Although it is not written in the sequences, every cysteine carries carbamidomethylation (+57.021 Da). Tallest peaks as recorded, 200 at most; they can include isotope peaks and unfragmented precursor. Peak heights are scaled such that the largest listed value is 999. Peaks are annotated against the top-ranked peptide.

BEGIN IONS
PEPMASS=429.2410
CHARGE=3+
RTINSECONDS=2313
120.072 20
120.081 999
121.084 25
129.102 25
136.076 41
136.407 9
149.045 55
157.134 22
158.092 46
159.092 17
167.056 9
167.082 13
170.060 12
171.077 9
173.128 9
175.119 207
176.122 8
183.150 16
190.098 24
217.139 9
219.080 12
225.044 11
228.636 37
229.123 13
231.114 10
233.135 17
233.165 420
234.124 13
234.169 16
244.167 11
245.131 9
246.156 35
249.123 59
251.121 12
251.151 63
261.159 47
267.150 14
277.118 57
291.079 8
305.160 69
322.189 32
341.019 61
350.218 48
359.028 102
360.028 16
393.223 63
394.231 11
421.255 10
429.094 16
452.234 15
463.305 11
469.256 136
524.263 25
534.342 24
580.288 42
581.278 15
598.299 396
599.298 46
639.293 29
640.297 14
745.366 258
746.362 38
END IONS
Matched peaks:
  175.119 y1 +R
  246.156 y2 +A
  393.223 y3 +F
  524.263 y4 +M
  639.293 y5 +D
  251.151 b2 +LH
  350.218 b3 +V
  463.305 b4 +L
  534.342 b5 +A
  158.092 y1-NH3
  421.255 int. HVLA
  120.081 immonium F
  121.084 immonium F M+1
  176.122 y1 M+1
  640.297 y5 M+1
Possible identities:
#1 LHVLALDMFAR (0.99)
Modified residues: none
Formula: C59H96N16O14S
Calculated monoisotopic mass: 1284.7013 Da
Intensity explained: 41%
Bond coverage: 9 of 10
Neutral mass: 1284.701 Da
Order taken from the database: L1-H2

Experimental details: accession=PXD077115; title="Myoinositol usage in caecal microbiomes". Taxon: Gallus gallus. Culture cell pellets washed in PBS, lysed in SDS buffer, SDS-PAGE with in-gel trypsin digestion, C18 stage-tip cleanup; label-free LC-MS/MS on Orbitrap; protein-SIP analysis with Sipros4. Proteins were proteolysed with trypsin. Peptides were fragmented with HCD and the spectra were recorded on Q Exactive HF.